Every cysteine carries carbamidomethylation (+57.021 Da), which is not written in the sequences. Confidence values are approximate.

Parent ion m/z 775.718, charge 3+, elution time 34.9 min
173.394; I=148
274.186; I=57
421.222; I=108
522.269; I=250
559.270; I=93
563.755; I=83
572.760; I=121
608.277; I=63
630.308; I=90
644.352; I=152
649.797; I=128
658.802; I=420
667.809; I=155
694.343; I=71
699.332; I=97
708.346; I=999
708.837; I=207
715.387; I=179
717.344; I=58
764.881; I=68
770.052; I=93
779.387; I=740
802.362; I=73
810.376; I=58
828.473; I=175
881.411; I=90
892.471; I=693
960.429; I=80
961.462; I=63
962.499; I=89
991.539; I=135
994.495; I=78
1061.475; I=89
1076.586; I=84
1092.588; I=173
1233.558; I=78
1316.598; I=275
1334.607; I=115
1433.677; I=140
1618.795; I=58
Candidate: KTDDVAGDGTTTATVLAWTM[Oxidation]VR
Match probability: 0.99
Mods: oxidation on M20 | Elemental formula: C98H161N27O36S | Theoretical neutral mass: 2324.1318 Da | Share of listed intensity explained: 81% | Backbone bonds with an ion: 13 of 21 | Protein: Chaperonin GroEL (groL2, A0A0D8FWT3)
Peak annotations: 708.346 (y5), 779.387 (y6), 892.471 (y7), 658.802 (b14-18^2), 1316.598 (b14-18), 522.269 (y4), 715.387 (y6-64), 828.473 (y7-64), 1092.588 (y9), 667.809 (b14^2), 644.352 (y5-64), 1433.677 (b15), 991.539 (y8), 572.760 (b12-18^2), 1334.607 (b14), 421.222 (y3), 559.270 (b5), 630.308 (b6), 1061.475 (b11), 960.429 (b10), 1233.558 (b13), 802.362 (b8), 764.881 (b16-18^2), 608.277 (b13-18^2), 717.344 (b15^2), 274.186 (y2)

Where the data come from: The specimen is from Ferrimicrobium acidiphilum DSM 19497. Sample details: run type: fraction series; strain: DSM 19497; material: cells; fraction: basic reverse phase fraction 11. For digestion, trypsin was used. The instrument was Orbitrap Fusion, and the fragmentation method was HCD.